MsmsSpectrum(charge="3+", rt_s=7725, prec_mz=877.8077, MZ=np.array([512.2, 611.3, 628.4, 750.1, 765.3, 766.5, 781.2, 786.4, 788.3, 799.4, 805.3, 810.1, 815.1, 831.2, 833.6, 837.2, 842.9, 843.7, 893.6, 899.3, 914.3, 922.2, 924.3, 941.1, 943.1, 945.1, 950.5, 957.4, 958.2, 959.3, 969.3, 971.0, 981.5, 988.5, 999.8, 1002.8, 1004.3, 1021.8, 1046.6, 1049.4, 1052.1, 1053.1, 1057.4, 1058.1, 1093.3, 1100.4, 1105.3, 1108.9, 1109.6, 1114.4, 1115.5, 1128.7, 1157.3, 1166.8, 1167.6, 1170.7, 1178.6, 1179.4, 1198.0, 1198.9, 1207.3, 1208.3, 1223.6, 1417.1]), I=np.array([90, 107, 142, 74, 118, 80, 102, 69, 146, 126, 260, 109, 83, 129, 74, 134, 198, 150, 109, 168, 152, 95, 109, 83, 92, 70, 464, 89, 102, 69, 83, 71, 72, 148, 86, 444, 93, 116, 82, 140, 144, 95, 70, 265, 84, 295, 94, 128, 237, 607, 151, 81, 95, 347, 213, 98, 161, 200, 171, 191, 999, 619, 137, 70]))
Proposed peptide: DALDNVSALVEGKVSSKLSSLLEGLS, probability 99%
PTMs: none; Formula: C113H195N29O42; Explained intensity: 42%; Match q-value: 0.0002; From protein: Nucleolar protein 58 (nop58, Q9P7S7); Neutral mass: 2630.401 Da
Fragment annotation: 628.4 b6, 750.1 b15²⁺, 786.4 b8, 805.3 y8, 842.9 b25³⁺, 899.3 b9, 914.3 b18²⁺ or y18-H2O²⁺, 957.4 b19²⁺, 981.5 b10-NH3, 1002.8 y20²⁺, 1046.6 y10, 1052.1 y21²⁺, 1057.4 b21²⁺, 1108.9 y22²⁺, 1114.4 b22²⁺, 1166.8 y23²⁺, 1178.6 b23²⁺, 1198.0 b24-H2O²⁺, 1207.3 b24²⁺, 1223.6 y24²⁺

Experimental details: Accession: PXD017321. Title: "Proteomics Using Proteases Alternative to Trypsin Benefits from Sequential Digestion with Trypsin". The sample was obtained from Schizosaccharomyces pombe OY26. Data were collected with CID fragmentation on LTQ Orbitrap Elite. Fragment tolerance: 0.5 m/z.